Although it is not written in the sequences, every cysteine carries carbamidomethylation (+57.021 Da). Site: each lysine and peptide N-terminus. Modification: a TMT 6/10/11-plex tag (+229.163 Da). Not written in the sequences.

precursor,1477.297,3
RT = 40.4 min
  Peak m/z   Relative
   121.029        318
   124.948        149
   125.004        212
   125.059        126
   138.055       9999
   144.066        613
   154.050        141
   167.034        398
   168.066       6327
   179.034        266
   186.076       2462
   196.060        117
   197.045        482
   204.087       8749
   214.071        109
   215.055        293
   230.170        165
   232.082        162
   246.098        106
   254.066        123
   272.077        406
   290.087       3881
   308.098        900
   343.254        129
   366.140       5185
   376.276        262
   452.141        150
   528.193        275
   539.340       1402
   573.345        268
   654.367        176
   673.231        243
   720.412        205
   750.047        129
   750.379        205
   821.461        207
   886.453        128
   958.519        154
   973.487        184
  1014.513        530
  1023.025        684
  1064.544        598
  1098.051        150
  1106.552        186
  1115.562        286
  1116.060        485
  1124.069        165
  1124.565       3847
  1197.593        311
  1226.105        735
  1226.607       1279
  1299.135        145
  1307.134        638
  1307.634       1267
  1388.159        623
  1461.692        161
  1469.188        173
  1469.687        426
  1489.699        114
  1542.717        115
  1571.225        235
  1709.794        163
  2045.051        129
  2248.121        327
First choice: LTEFTHN(+2382.82)STMDYK selected as M+2 0.90
Mods: an N-glycan of composition HexNAc4Hex5Fuc1NeuGc2 on N7
Molecular formula: C175[13C]8H289N25[15N]2O95S
Theoretical neutral mass: 4426.8543 Da
Share of listed intensity explained: 88%
Bonds covered: 10 of 12
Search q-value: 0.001
Protein match: Complement factor H (Cfh, P06909)
Species: Mus musculus
Precursor neutral mass: 4428.869 Da (M+2 peak)
Stretches of unproven order: T2-E3, T9-M10
Marked peaks: ox HexNAc fragment 138.055, ox HexNAc 204.087, ox HexNAc-2H2O 168.066, ox HexHexNAc 366.140, ox NeuGc-H2O 290.087, Y1++ 1124.565, ox HexNAc-H2O 186.076, y2+ 539.340, Y2++ 13C 1226.607, y9-H2O+ 1307.634, ox NeuGc 308.098, Y2++ 1226.105, Y0++ 1023.025, Y3++ 1307.134, Y4++ 1388.159, ox HexNAc fragment 144.066, Y5++ 13C 1469.687, Y1+ 2248.121, Y1+Fuc++ 1197.593, ox Hex2HexNAc 528.193, b3+ 573.345, y1+ 376.276, b5+ 821.461, Y1+++ 13C 750.379, b4+ 720.412, y6+ 973.487, y3+ 654.367, Y5++ 1469.188, tag ion 230.170, b6+ 958.519, Y2+Fuc++ 1299.135, b1+ 343.254, Y1+++ 750.047, Y0+ 2045.051, y5+ 886.453

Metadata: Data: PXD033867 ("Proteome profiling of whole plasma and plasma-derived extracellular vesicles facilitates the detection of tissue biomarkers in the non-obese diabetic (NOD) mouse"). organism=Mus musculus. Experimental condition: strain: NOD; fraction: HiRIEF fraction 01. The protein sample was treated with trypsin for digestion. Spectra were acquired by HCD fragmentation; the instrument was Q Exactive HF.